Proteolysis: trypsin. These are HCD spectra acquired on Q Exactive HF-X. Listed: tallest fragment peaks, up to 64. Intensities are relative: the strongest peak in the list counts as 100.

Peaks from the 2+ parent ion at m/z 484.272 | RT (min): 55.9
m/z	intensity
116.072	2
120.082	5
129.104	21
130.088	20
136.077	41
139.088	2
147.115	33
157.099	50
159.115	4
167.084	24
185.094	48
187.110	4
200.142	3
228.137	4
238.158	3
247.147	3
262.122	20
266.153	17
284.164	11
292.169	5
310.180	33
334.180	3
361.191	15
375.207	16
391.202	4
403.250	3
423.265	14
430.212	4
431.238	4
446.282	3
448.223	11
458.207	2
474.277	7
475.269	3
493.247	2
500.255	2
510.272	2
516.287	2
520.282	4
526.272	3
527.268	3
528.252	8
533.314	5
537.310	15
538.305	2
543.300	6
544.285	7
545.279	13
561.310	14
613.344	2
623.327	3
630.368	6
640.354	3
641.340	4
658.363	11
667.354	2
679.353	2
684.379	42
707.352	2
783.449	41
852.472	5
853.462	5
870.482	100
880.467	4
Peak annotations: y1 +K (147.115) | y2 +Y (310.180) | y3 +L (423.265) | y4 +N (537.310) | y5 +F (684.379) | y6 +V (783.449) | y7 +S (870.482) | b2 +PS (185.094) | b3 +V (284.164) | b4 +F (431.238) | b5 +N (545.279) | b6 +L (658.363) | y1-18 (129.104) | y1-17 (130.088) | y2-18 (292.169) | y4-17 (520.282) | y5-17 (667.354) | y5-17^2 (334.180) | y7-18 (852.472) | y7-17 (853.462) | b2-18 (167.084) | b3-18 (266.153) | b5-18 (527.268) | b5-17 (528.252) | b6-18 (640.354) | b6-17 (641.340) | a2 (157.099) | a6 (630.368) | precursor-18^2 (475.269) | internal SV-28 (159.115) | internal SV (187.110) | internal NL-28 (200.142) | internal NL (228.137) | internal VF (247.147) | internal FN (262.122) | internal VFN (361.191) | internal FNL (375.207) | internal NLY (391.202) | internal SVFN (448.223) | internal VFNL (474.277) | immonium F (120.082) | immonium Y (136.077)
Top candidate: PSVFNLYK
Assignment confidence: 99%
Other contenders: n/a
Elemental formula: C47H70N10O12 | Share of listed intensity explained: 90% | Backbone bonds with an ion: 7 of 7 | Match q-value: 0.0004 | Peptide ends: one end was not made by the enzyme